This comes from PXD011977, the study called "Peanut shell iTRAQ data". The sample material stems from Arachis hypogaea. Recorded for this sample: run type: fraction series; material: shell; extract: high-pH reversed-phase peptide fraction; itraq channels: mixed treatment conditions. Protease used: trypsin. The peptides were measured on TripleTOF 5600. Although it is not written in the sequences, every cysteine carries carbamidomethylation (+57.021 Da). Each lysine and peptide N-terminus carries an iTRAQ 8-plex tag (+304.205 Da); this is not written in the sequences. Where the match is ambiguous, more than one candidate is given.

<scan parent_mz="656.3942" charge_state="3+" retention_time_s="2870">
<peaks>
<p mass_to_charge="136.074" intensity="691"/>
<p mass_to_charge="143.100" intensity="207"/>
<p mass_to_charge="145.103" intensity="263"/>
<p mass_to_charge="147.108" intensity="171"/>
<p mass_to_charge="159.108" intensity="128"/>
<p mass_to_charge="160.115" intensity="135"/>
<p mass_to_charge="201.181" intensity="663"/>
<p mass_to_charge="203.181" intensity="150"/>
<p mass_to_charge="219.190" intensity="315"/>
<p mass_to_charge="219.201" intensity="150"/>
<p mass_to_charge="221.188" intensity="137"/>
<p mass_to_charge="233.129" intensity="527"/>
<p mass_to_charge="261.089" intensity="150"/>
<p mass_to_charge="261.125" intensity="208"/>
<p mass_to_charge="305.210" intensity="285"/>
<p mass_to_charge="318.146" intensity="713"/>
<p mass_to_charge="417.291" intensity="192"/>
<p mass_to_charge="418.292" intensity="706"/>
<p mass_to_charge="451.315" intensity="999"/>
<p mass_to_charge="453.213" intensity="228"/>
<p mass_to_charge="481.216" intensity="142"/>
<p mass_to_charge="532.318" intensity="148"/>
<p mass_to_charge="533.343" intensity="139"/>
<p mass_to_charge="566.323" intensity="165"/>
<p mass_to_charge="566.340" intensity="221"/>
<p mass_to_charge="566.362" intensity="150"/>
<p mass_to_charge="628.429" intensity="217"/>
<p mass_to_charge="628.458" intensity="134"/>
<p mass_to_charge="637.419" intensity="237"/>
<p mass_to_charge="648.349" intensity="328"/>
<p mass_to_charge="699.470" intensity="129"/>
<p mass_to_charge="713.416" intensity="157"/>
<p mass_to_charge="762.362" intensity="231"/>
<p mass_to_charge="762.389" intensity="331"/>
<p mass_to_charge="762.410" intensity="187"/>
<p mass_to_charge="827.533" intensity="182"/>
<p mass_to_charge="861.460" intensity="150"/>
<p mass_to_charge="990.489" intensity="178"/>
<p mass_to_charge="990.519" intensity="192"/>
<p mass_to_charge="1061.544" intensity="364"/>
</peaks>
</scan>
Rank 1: PLLAQLGDAFSVK (70%); else something else (30%)
Labelled peaks:
451.315  y1
305.210  cleaved tag
637.419  y3
628.429  b3
827.533  b5
699.470  b4